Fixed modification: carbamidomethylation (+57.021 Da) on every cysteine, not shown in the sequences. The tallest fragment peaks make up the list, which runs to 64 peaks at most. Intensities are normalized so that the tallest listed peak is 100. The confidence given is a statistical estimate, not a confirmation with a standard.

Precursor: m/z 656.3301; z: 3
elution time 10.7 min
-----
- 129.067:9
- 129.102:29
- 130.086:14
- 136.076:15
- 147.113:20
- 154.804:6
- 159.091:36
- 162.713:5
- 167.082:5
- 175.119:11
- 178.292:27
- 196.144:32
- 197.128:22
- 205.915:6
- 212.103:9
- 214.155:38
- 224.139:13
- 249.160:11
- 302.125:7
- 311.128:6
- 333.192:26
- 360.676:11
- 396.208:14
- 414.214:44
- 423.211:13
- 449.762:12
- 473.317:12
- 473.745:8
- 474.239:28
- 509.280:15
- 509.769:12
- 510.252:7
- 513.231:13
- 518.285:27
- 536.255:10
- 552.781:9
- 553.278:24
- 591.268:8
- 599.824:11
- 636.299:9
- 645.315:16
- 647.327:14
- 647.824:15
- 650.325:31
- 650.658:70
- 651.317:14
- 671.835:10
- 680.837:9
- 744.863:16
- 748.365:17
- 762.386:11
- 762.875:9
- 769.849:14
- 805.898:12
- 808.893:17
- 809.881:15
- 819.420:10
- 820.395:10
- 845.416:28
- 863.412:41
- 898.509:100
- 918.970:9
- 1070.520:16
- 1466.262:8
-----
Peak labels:
ion	m/z
y1 +K	147.113
y2 +W	333.192
y6	748.365
y7 +P	845.416
y7^2	423.211
y13^2	762.386
y14^2 +S	805.898
y15^2 +D	863.412
y1-18	129.102
y1-17	130.086
b2-18	224.139
b6-17^2	360.676
b7-17	819.420
b8-18^2	473.745
b8-17^2	474.239
b10-18^2	552.781
b10-17^2	553.278
b12-17^2	645.315
b13-17^2	680.837
b14-18^2	744.863
b15-18^2	808.893
a2	214.155
precursor-18^3	650.325
precursor-17^3	650.658
int. PSAEQ	513.231
W immonium	159.091
Suggested sequence: QIDSHRVQASPSAEQWK
Conf.: very likely
Modifications: none; Formula: C84H131N27O28; Calculated monoisotopic mass: 1965.9657 Da; Precursor mass error: +1.4 ppm; Explained intensity: 49%; Bonds covered: 7 of 16; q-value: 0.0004; Taxon: Mus musculus; Observed mass: 1965.968 Da; Order taken from the database: Q1-I2, H5-S10, S12-Q15

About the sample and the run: Organism of origin: Mus musculus. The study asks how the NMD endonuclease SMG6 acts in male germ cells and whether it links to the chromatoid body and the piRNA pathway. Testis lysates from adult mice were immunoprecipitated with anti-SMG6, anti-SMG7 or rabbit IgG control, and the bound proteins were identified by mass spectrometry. The sample: material: chromatoid body from testis; genotype: Smg6 germ-cell conditional knockout (Ngn3-Cre); extract: DDX4 immunoprecipitation (chromatoid body isolation). The proteins had been digested by trypsin. Fragmentation by HCD; spectra measured on LTQ Orbitrap Elite.